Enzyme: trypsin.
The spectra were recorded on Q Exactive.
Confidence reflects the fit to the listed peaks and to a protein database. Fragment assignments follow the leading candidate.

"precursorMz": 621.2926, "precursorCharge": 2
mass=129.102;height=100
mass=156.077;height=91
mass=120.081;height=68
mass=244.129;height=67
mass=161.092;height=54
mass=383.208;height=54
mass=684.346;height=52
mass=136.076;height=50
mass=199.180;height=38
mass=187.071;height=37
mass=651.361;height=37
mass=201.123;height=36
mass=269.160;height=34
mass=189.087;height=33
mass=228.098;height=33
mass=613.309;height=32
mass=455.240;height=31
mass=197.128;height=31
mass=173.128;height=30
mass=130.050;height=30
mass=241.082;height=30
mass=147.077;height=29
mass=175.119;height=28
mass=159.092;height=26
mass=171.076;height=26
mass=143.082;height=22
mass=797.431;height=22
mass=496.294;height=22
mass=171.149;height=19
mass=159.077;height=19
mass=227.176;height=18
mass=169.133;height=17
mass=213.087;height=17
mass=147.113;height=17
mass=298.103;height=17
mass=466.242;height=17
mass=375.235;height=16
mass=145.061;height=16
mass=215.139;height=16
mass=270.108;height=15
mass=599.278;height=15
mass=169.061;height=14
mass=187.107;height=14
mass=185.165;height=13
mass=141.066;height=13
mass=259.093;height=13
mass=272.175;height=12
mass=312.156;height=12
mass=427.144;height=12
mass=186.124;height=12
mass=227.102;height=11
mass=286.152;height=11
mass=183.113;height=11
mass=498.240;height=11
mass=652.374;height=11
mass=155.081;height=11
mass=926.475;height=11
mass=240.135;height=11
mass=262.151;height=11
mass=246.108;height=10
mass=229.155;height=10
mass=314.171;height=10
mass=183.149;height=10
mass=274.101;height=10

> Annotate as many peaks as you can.
175.119 -> y1, 466.242 -> y3, 613.309 -> y4, 684.346 -> y5, 797.431 -> y6, 926.475 -> y7, 187.071 -> b2, 286.152 -> y2-NH3, 169.061 -> b2-H2O, 298.103 -> b3-H2O, 427.144 -> b4-H2O, 159.077 -> a2, 314.171 -> internal ELA, 120.081 -> imm F, 136.076 -> imm Y

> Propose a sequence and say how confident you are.
EGEELAFYQR
How sure: almost certain, 99%
Other possibilities: none in contention